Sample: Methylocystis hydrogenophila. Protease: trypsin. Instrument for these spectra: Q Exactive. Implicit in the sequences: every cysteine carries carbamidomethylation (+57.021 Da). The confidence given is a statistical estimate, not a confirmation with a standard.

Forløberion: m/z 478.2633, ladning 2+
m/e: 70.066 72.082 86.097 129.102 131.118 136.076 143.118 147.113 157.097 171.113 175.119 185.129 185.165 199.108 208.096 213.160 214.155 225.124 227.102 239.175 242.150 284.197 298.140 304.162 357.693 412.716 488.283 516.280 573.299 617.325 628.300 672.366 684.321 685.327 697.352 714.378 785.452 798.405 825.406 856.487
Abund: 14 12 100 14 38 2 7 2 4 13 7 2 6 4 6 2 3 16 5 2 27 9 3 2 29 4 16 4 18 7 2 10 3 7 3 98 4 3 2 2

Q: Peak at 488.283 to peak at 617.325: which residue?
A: Delta = 129.042; match: glutamate (E) (residue mass 129.043).

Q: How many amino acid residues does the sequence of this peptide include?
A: Number of residues: 8.

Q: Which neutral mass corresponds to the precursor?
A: With 1.00728 as the proton mass, (m/z − 1.00728) × 2 = 954.512 Da.

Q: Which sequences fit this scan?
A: LQPEALER
Confidence in the match: almost certain, 99%
Competing matches: nothing close

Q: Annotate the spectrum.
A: 86.097 (imm. L/I), 714.378 (y6), 357.693 (y6^2), 242.150 (b2), 225.124 (b2-NH3), 488.283 (y4), 70.066 (imm. P), 175.119 (y1), 617.325 (y5), 227.102 (int. PE), 199.108 (int. PE-CO), 412.716 (y7-H2O^2), 697.352 (y6-NH3), 214.155 (a2), 298.140 (int. PEA), 825.406 (y7-NH3), 185.129 (int. AL), 304.162 (y2)

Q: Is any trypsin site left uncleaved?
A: Zero missed sites.

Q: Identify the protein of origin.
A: Aminotransferase (EHO51_08570, A0A3G8M4Z8, Methylocystis rosea), residues 152 to 159 (not unique: other genes encoding it, 1).